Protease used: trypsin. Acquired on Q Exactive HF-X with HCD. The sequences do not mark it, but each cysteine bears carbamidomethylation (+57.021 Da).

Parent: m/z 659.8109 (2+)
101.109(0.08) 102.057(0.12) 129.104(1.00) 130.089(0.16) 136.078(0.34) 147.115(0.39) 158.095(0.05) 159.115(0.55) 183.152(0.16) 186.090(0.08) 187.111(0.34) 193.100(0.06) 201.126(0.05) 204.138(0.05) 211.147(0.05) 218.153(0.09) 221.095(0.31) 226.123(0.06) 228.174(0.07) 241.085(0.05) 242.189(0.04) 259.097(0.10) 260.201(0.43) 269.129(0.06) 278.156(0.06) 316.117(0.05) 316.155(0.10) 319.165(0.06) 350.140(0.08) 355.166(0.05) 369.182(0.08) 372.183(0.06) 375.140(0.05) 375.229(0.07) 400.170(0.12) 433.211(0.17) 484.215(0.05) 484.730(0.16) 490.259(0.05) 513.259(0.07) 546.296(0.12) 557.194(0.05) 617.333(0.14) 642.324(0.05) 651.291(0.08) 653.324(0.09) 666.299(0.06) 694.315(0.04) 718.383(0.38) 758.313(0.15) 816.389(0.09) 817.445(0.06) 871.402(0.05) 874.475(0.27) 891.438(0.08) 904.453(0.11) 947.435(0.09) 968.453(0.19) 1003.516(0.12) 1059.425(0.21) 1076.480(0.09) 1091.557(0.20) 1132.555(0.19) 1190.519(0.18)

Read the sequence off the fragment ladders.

The neutral mass calculated from the precursor m/z 659.8109 and charge 2+ is 1317.607 Da.

y series, C-terminal end first, starting from the mass of water plus a proton (19.018):
y1 147.115: +128.097 = K
y2 260.201: +113.086 = L/I
y3 375.229: +115.028 = D
y4 490.259: +115.030 = D
y5 653.324: +163.065 = Y
y6 816.389: +163.065 = Y
y7 947.435: +131.046 = M
y8 1076.480: +129.045 = E
y9 1190.519: +114.039 = N
The gap from the last y ion to the whole peptide (MH+) is 128.10, which corresponds to K

The b series is read from the N-terminus and starts from a proton (1.007):
b? 666.299: +665.292 = residues left unassigned
b? 1059.425: +393.126 = residues left unassigned
From the end of the b ladder to the whole peptide (MH+, less water): 241.18 = a gap that fits K + L/I (order open)

Peptide match KNEMYYDDIK; calc. mass 1317.591 Da. The steps do not tell L from I, so the letters chosen there are not shown by the ladders.

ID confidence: very high, 99%
Matched peaks:
* 147.115 = y1
* 260.201 = y2
* 375.229 = y3
* 490.259 = y4
* 653.324 = y5
* 816.389 = y6
* 947.435 = y7
* 1076.480 = y8
* 1190.519 = y9
* 666.299 = b5
* 1059.425 = b8
* 129.104 = y1-H2O
* 130.089 = y1-NH3
* 242.189 = y2-H2O
* 226.123 = b2-NH3
* 355.166 = b3-NH3
* 101.109 = a1
* 651.291 = prec-NH3++
* 375.140 = internal NEM
* 557.194 = internal YYDD
* 102.057 = imm(E)
* 136.078 = imm(Y)
Apparently also in the isolation window: SVEEGVTAINDGK (2+), giving b2 187.111, y2 204.138, b3 316.155, y3 319.165, y4 433.211, y5 546.296, y6 617.333, y7 718.383, y9 874.475, y10 1003.516